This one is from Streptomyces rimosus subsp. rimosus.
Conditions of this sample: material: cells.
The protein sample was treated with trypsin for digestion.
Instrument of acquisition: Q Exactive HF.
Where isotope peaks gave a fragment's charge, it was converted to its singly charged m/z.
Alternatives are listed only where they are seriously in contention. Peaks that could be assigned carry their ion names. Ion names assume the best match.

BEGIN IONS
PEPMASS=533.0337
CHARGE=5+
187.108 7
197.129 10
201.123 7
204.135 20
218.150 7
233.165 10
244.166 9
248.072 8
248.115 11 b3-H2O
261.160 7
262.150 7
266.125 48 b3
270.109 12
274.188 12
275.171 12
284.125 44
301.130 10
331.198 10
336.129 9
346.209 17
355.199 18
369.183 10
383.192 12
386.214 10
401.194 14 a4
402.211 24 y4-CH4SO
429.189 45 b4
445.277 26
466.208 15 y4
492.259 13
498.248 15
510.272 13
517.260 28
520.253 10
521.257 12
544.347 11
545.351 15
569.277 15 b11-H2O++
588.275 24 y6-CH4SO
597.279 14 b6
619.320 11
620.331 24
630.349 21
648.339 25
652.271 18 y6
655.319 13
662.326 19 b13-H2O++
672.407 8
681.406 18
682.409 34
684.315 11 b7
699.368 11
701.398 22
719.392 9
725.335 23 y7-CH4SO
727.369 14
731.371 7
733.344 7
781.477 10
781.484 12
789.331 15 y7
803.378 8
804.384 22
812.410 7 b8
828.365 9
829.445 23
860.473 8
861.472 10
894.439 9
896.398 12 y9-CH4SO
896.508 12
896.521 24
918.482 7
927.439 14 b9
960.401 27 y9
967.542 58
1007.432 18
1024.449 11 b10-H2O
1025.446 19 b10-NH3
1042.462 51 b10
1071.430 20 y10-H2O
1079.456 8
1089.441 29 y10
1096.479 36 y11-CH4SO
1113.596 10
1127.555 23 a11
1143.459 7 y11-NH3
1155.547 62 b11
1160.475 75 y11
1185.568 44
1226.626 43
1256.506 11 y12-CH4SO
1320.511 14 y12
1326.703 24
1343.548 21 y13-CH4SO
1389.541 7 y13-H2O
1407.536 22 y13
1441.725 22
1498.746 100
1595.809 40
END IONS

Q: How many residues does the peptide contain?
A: 25 amino acid residues.

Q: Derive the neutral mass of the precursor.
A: With 1.00728 as the proton mass, (m/z − 1.00728) × 5 = 2660.132 Da.

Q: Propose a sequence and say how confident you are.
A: GAHYPASKDDLVSC(+57.02)AEGNHADSGM(+15.99)R
Confidence in the match: very high, 99%